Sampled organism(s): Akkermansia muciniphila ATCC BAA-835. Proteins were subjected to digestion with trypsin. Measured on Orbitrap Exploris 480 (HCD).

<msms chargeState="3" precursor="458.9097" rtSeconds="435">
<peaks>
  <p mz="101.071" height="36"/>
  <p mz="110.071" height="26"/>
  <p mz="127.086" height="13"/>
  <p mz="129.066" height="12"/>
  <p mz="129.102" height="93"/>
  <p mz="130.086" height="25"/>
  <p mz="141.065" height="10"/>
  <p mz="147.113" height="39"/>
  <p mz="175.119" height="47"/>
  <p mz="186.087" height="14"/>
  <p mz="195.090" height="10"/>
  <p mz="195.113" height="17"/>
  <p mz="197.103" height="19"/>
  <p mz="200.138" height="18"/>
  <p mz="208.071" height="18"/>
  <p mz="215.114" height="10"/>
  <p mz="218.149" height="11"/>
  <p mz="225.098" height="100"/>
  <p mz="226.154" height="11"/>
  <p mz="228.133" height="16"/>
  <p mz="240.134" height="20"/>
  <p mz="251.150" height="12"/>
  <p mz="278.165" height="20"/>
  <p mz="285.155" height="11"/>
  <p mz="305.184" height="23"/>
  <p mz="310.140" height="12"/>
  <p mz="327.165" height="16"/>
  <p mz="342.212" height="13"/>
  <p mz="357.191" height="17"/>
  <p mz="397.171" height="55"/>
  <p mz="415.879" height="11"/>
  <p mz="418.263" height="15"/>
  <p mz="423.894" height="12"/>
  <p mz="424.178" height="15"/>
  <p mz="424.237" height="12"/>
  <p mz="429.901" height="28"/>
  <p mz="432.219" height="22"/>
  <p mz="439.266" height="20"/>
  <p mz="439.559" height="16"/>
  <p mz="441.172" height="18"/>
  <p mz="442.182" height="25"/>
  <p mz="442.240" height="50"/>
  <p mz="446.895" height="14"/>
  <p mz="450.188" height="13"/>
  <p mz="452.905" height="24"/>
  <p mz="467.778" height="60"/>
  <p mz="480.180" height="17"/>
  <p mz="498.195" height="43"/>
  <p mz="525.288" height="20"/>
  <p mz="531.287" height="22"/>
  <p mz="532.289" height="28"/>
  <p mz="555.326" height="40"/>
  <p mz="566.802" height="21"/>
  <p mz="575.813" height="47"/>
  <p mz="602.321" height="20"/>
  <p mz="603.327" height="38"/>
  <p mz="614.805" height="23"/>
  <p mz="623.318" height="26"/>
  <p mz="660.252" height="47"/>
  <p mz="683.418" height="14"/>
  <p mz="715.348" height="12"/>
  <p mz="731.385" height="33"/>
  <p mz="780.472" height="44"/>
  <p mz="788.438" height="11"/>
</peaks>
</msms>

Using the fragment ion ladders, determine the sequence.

The precursor sits at m/z 458.9097 with charge 3+, so the neutral mass is 1373.707 Da.

The y series is read from the C-terminus and starts from water plus a proton (19.018):
y1 147.113: +128.095 = K
y2 218.149: +71.036 = A
y3 305.184: +87.035 = S
y4 418.263: +113.079 = L/I
y5 555.326: +137.063 = H
y6 683.418: +128.092 = K
y7 780.472: +97.054 = P
The gap from the last y ion to the whole peptide (MH+) is 594.24, which corresponds to an unassigned stretch

b series, N-terminal end first, starting from the mass of a proton (1.007):
b2 225.098: +224.091 = a gap that could be H + S
b4 441.172: +216.074 = a gap that could be C + L/I, or D + T, or E + S
b5 498.195: +57.023 = G

Joining the ladders at b 498.195 and y 780.472: 97.05 = P

From these steps alone: [gap 224.091][gap 216.074]GPPKHLSAK. I and L are not distinguished.

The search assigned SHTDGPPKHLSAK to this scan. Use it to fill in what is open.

The gap of 224.091 is SH, calculated 224.091.
The gap of 216.074 is TD, calculated 216.075.
Whole peptide: calculated 1373.705 Da, measured 1373.707.

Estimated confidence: 99%
Ion assignments: y1 147.113, y2 218.149, y3 305.184, y4 418.263, y5 555.326, y5 2+ 278.165, y6 683.418, y6 2+ 342.212, y7 780.472, y8 2+ 439.266, y9 2+ 467.778, y10 2+ 525.288, y11 2+ 575.813, y12 3+ 429.901, b2 225.098, b4 441.172, b5 498.195, b12 2+ 614.805, y1-H2O 129.102, y1-NH3 130.086, y2-H2O 200.138, y11-H2O 2+ 566.802, b5-H2O 480.180, a2 197.103, precursor-H2O 3+ 452.905, internal PP 195.113, internal PK 226.154, internal HL 251.150, Imm-H 110.071